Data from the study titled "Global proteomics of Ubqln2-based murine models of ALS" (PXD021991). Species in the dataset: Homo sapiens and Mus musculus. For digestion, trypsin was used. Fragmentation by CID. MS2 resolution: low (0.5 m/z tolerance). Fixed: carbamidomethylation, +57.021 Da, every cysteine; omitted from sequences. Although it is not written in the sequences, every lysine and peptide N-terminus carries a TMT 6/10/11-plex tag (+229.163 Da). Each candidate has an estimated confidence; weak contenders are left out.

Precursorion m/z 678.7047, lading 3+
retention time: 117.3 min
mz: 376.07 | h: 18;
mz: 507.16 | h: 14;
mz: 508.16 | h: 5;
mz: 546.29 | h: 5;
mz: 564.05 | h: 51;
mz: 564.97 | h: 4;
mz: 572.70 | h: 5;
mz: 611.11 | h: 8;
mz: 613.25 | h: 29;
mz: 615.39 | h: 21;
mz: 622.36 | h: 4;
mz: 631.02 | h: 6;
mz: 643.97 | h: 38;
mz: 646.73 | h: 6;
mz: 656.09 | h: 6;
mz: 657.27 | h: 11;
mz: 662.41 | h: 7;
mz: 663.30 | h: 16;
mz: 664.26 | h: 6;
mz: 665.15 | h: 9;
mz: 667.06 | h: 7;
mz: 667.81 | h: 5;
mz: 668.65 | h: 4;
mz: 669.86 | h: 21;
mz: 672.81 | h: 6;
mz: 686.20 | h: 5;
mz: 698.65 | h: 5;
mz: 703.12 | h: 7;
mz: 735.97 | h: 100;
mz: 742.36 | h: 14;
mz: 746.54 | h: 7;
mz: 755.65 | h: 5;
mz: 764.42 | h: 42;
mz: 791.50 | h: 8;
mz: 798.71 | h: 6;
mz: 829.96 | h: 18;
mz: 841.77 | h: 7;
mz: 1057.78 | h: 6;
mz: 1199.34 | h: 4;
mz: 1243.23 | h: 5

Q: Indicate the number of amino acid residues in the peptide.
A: Residue count: 14.

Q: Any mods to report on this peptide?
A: No modification to report.

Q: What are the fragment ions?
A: 376.07 (y(1) +K); 507.16 (y(2) +M); 564.05 (y(3) +G); 663.30 (y(4) +V); 791.50 (y(5) +Q); 572.70 (b(8)^2+); 622.36 (b(9)^2+ +V); 686.20 (b(10)^2+ +Q); 735.97 (b(11)^2+ +V); 764.42 (b(12)^2+ +G); 613.25 (b(9)-H2O^2+); 829.96 (b(13)^2+ or y(13)-H2O^2+); 672.81 (parent-H2O^3+); 508.16 (y(2) M+1); 564.97 (y(3) M+1); 664.26 (y(4) M+1)

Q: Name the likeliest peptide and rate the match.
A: QDVENELSVQVGMK [99%]

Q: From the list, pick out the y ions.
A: y1, y2, y3, y4 and y5.